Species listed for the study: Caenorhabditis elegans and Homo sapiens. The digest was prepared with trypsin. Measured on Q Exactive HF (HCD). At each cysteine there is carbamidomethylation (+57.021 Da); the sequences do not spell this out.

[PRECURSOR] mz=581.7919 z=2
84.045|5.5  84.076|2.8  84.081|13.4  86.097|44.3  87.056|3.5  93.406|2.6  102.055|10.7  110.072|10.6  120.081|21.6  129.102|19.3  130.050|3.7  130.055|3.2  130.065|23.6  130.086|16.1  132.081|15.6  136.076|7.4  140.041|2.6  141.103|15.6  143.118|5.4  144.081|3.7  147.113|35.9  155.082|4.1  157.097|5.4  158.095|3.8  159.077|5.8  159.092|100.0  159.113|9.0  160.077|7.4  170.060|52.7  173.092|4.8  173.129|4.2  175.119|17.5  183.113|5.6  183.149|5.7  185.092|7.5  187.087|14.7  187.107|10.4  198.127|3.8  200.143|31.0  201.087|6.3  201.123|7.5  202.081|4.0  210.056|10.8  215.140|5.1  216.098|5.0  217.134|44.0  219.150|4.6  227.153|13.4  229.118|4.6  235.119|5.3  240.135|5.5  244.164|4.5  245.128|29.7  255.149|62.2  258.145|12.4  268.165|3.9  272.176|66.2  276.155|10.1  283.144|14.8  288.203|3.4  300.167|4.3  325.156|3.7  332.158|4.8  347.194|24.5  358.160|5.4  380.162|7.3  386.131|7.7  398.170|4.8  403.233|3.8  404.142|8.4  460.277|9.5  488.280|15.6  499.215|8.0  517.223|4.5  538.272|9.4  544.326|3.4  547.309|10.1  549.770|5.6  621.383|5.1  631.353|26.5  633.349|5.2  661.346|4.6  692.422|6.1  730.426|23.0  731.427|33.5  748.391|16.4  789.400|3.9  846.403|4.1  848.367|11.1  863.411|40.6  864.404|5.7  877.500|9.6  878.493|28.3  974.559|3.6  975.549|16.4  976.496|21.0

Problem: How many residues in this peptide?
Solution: 10 residues.

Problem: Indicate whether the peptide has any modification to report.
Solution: Negative.

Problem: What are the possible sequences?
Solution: WLDSNSLAEK
Reliability: high

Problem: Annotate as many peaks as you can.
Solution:
| m/z | ion |
|---|---|
| 84.045 | imm. E-H2O |
| 84.081 | imm. K-NH3 |
| 86.097 | imm. L/I |
| 87.056 | imm. N |
| 102.055 | imm. E |
| 129.102 | y1-H2O |
| 130.086 | y1-NH3 |
| 147.113 | y1 |
| 159.092 | imm. W |
| 258.145 | y2-H2O |
| 272.176 | a2 |
| 276.155 | y2 |
| 347.194 | y3 |
| 404.142 | int. DSNS |
| 460.277 | y4 |
| 547.309 | y5 |
| 661.346 | y6 |
| 748.391 | y7 |
| 863.411 | y8 |
| 976.496 | y9 |

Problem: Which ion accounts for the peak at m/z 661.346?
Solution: The m/z 661.346 peak is y6, meaning the last 6 residues (NSLAEK), charge 1+.

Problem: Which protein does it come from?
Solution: Heat shock protein 70 (CELE_F44E5.4, G5ECU5, Caenorhabditis elegans), residues 579 to 588.

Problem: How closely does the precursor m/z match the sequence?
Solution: +2.3 ppm, based on a calculated m/z of 581.7906.

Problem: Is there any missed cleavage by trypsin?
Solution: No site was missed.